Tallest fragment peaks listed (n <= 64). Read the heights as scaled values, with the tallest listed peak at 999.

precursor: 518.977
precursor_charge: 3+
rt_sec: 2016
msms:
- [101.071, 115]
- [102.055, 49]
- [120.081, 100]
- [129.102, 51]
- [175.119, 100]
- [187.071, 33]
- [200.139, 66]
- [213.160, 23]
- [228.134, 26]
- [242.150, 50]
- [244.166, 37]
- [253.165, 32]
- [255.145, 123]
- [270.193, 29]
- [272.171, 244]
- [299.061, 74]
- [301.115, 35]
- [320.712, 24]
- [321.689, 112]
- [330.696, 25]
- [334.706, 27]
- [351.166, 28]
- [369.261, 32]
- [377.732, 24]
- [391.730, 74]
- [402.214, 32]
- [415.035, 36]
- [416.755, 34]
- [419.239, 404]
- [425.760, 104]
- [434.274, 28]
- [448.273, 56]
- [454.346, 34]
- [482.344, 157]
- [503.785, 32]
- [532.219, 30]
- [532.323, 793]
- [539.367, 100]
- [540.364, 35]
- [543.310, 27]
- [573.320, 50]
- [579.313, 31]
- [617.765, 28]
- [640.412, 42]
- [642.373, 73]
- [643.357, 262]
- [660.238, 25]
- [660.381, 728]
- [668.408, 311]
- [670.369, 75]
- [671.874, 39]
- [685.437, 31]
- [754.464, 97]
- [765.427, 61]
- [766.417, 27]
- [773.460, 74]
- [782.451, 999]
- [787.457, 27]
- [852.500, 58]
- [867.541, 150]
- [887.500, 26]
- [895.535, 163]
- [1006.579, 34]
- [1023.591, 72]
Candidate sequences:
- LRVIGENIQLFPR: high
Modified residues: none
Chemical formula: C71H119N21O18
Calculated mass: 1553.9042 Da
Cleavages seen: 11 of 12
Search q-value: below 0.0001
Protein: Single-stranded DNA-binding protein (Amuc_1863, B2UN66)
Protein positions: 98-110
Precursor neutral mass: 1553.909 Da
Order taken from the database: L1-R2
Assigned peaks: b7 at 782.451 | y4 at 532.323 | y5 at 660.381 | y3 at 419.239 | b6 at 668.408 | y11^2 at 643.357 | y2 at 272.171 | b8 at 895.535 | b4 at 482.344 | a8 at 867.541 | y2-17 at 255.145 | immonium Q at 101.071 | b5 at 539.367 | immonium F at 120.081 | y1 at 175.119 | b7^2 at 391.730 | y6 at 773.460 | b11^2 at 642.373 | b9 at 1023.591 | NI-28 internal at 200.139 | b7-17 at 765.427 | b8^2 at 448.273 | IQ internal at 242.150 | immonium E at 102.055 | a6 at 640.412 | GEN internal at 301.115 | a4 at 454.346 | b9-17 at 1006.579 | GE internal at 187.071 | b3 at 369.261 | b2-17 at 253.165 | b9-17^2 at 503.785 | y3-17 at 402.214 | b2 at 270.193 | b6^2 at 334.706 | y7 at 887.500 | NI internal at 228.134 | y5^2 at 330.696 | VI internal at 213.160

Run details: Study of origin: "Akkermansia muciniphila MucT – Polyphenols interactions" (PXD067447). Species: Akkermansia muciniphila ATCC BAA-835. The peptides come from proteins digested with trypsin. Tandem mass spectra were obtained on Orbitrap Exploris 480 by means of HCD fragmentation.